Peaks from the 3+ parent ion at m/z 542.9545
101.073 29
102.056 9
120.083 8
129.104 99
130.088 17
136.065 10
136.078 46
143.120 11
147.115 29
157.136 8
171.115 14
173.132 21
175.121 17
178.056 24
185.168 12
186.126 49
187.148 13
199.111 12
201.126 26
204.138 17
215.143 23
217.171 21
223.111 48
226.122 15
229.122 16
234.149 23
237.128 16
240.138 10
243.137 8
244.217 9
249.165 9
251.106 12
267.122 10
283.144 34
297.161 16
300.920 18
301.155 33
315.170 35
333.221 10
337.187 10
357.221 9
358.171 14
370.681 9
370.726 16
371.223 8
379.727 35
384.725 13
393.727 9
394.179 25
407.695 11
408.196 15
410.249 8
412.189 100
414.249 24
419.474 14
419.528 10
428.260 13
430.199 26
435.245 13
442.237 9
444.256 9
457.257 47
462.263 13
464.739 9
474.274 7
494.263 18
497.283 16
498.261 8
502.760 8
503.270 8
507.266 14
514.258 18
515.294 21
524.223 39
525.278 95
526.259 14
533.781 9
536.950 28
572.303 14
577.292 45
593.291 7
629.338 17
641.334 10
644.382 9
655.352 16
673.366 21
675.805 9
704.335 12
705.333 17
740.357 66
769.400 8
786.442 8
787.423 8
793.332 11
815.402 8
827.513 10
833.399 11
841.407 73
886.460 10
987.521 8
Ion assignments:
* 147.115 = y1
* 234.149 = y2
* 333.221 = y3
* 462.263 = y4
* 577.292 = y5
* 740.357 = y6
* 370.681 = y6^2
* 841.407 = y7
* 186.126 = b2
* 673.366 = b6
* 337.187 = b6^2
* 786.442 = b7
* 393.727 = b7^2
* 444.256 = b8^2
* 129.104 = y1-H2O
* 130.088 = y1-NH3
* 655.352 = b6-H2O
* 384.725 = b7-H2O^2
* 435.245 = b8-H2O^2
* 536.950 = p-H2O^3
* 515.294 = internal-KKEE
* 102.056 = immonium E
* 136.078 = immonium Y
Proposed peptide: GKKEETLTYDEVSK (0.98)
Matched intensity: 32%
Bonds covered: 9 of 13
Protein: RNA polymerase sigma factor SigA (sigA, A0A1D2LHL7)
Location: 23-36
Precursor neutral mass: 1625.842 Da
Order taken from the database: G1-K2, K3-T6

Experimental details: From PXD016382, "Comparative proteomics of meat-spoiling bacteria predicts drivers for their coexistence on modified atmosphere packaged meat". Recorded for this sample: material: bacterial cells; medium: meat simulation medium; time: exponential growth phase. Cleaved with trypsin. Note that the data were acquired on Q Exactive HF-X with HCD fragmentation.